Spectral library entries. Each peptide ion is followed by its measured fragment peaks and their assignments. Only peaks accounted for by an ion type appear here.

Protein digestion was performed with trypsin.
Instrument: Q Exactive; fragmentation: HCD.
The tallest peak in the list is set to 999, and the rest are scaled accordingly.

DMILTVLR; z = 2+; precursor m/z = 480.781
[72.081, 274] Imm-V
[86.097, 999] Imm-L/I
[104.053, 71] Imm-M
[175.119, 262] y1
[219.080, 699] a2
[247.073, 347] b2
[271.176, 81] y2-NH3
[360.160, 74] b3
[488.317, 442] y4
[601.402, 626] y5
[714.491, 281] y6
Confidence: 90%

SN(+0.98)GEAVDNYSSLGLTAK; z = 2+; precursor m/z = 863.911
[129.102, 619] y1-H2O
[136.075, 285] Imm-Y
[147.113, 287] y1
[185.056, 133] b2-H2O
[187.071, 228] internal-GE
[201.087, 204] internal-EA
[203.066, 160] b2
[218.150, 322] y2
[230.077, 131] internal-DN
[242.078, 138] b3-H2O
[258.108, 283] internal-GEA
[260.088, 234] b3
[302.099, 297] internal-N(+0.98)GE
[319.198, 602] y3
[361.136, 226] a4
[371.117, 553] b4-H2O
[373.135, 355] internal-N(+0.98)GEA
[389.131, 252] b4
[393.141, 128] internal-DNY
[432.171, 164] a5
[432.280, 203] y4
[442.156, 815] b5-H2O
[460.166, 352] b5
[489.302, 818] y5
[541.227, 188] b6-H2O
[602.390, 405] y6
[674.261, 125] b7
[689.418, 434] y7
[776.449, 672] y8
[939.506, 394] y9
[1053.562, 314] y10
[1151.551, 116] y11-NH3
[1168.589, 999] y11
[1267.651, 357] y12
[1338.688, 249] y13
Confidence: 98%

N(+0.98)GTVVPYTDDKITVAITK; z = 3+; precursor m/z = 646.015
[136.076, 443] Imm-Y
[145.061, 180] a2
[147.113, 459] y1
[157.134, 518] internal-AI-CO
[173.056, 314] b2
[173.129, 297] internal-TV-CO
[185.129, 361] internal-AI
[197.128, 280] internal-VP
[201.123, 461] internal-TV
[230.149, 165] y2-H2O
[233.129, 632] internal-PY-CO
[248.160, 999] y2
[256.093, 850] b3-H2O
[261.124, 357] internal-PY
[274.103, 482] b3
[345.175, 180] a4
[355.161, 881] b4-H2O
[361.245, 208] y3
[373.172, 332] b4
[385.244, 180] internal-ITVA
[602.847, 191] y11++
[684.380, 303] y12++
[720.321, 195] internal-PYTDDK
[732.902, 845] y13++
Confidence: 98%